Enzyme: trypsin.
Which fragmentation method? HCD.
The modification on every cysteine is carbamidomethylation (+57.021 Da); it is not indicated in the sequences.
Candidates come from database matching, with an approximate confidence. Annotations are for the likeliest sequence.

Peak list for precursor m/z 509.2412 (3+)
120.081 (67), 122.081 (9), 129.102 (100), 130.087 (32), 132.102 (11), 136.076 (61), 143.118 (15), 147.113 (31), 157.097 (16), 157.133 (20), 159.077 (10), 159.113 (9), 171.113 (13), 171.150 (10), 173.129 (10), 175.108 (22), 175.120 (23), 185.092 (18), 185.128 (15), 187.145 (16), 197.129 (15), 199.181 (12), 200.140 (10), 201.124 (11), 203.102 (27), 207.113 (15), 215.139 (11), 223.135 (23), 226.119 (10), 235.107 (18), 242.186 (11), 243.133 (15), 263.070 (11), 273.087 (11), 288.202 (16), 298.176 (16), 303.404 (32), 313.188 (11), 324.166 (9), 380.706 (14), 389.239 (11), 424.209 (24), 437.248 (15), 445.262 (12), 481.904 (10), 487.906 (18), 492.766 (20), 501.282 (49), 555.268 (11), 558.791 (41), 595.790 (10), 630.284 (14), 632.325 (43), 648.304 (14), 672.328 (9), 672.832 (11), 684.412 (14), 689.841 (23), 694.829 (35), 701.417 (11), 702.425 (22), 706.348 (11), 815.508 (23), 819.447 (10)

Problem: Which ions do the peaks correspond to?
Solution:
- 120.08: F immonium
- 175.12: y(1)
- 223.14: y(3) 2+
- 263.07: b(2)
- 324.17: y(5) 2+
- 380.71: y(6) 2+
- 437.25: y(7) 2+
- 445.26: y(3)
- 487.91: prec-CH4SO 3+
- 492.77: y(8)-NH3 2+
- 501.28: y(8) 2+
- 558.79: y(9) 2+
- 632.33: y(10) 2+
- 689.84: y(11) 2+

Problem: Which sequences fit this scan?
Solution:
- M[Oxidation]DFDQLISDNRR, 99%